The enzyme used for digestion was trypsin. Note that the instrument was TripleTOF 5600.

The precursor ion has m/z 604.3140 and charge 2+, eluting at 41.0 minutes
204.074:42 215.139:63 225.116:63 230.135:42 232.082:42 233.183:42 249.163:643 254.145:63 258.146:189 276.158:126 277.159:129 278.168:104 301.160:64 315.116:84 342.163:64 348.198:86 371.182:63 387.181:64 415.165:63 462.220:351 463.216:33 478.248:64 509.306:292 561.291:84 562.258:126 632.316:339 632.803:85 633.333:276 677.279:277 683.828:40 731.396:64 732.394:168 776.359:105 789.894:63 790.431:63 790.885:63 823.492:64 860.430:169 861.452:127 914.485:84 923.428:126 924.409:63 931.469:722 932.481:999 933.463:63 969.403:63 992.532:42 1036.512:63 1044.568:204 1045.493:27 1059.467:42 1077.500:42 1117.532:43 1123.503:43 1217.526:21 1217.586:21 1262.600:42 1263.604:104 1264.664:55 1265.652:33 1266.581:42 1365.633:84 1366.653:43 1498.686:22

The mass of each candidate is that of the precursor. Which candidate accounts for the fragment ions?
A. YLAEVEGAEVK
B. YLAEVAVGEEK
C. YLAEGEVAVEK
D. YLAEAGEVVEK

Choice B (YLAEVAVGEEK). In terms of matched b and y ions, the counts are 7 for A, 11 for B, 8 for C and 8 for D.

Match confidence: 99%
Marked peaks:
y2	276.158
y4	462.220
y5	561.291
y6	632.316
y7	731.396
y8	860.430
y9	931.469
y10	1044.568
b2	277.159
b3	348.198
b9	932.481
y2-H2O	258.146
y3-H2O	387.181
a2	249.163